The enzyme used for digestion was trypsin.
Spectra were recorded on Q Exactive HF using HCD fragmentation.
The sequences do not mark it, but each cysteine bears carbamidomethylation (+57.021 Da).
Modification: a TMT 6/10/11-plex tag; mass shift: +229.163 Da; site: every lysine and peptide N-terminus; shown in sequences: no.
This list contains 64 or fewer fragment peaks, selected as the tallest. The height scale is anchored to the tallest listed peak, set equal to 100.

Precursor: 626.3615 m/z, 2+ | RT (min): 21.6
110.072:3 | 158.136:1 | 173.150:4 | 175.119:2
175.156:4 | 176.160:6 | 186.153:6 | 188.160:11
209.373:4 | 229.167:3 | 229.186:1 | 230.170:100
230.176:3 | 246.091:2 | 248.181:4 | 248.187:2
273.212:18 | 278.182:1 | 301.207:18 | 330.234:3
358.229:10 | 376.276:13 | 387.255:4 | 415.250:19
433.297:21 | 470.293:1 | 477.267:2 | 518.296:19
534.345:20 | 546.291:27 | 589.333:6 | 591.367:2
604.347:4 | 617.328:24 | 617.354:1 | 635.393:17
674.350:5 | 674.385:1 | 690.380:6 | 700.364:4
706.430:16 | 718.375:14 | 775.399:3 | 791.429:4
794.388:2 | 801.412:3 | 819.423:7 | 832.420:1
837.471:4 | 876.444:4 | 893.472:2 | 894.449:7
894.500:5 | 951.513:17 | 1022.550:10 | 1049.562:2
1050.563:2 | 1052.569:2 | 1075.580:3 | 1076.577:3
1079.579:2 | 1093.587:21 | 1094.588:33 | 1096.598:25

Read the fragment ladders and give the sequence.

Charge 2+ and m/z 626.3615 put the neutral mass of the precursor at 1250.708 Da.

y ladder from the C-terminus, baseline water + proton = 19.018:
y1 376.276: +357.258 = K(+229.16)
y2 433.297: +57.021 = G
y3 534.345: +101.048 = T
y4 635.393: +101.048 = T
y5 706.430: +71.037 = A
y6 837.471: +131.041 = M
y7 894.500: +57.029 = G
y8 951.513: +57.013 = G
From the final y ion to the full peptide (MH+): 300.20 = A with the terminal +229.16

Reading the b ions from the N-terminus, with a proton (1.007) as the start:
b1 301.207: +300.200 = A with the terminal +229.16
b2 358.229: +57.022 = G
b3 415.250: +57.021 = G
b4 546.291: +131.041 = M
b5 617.328: +71.037 = A
b6 718.375: +101.047 = T
b7 819.423: +101.048 = T
b8 876.444: +57.021 = G
From: last b ion; to: whole peptide (MH+ - H2O); difference: 357.26 = K(+229.16)

AGGMATTGK, calculated mass 1250.706 Da, is the peptide that was matched.

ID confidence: 99%
What each peak is: 230.170: tag ion, 246.091: GGM internal, 273.212: a1, 301.207: b1, 330.234: a2, 358.229: b2, 376.276: y1, 387.255: a3, 415.250: b3, 433.297: y2, 518.296: a4, 534.345: y3, 546.291: b4, 589.333: a5, 617.328: b5, 617.354: precursor-H2O 2+, 635.393: y4, 690.380: a6, 700.364: b6-H2O, 706.430: y5, 718.375: b6, 791.429: a7, 801.412: b7-H2O, 819.423: b7, 837.471: y6, 876.444: b8, 894.500: y7, 951.513: y8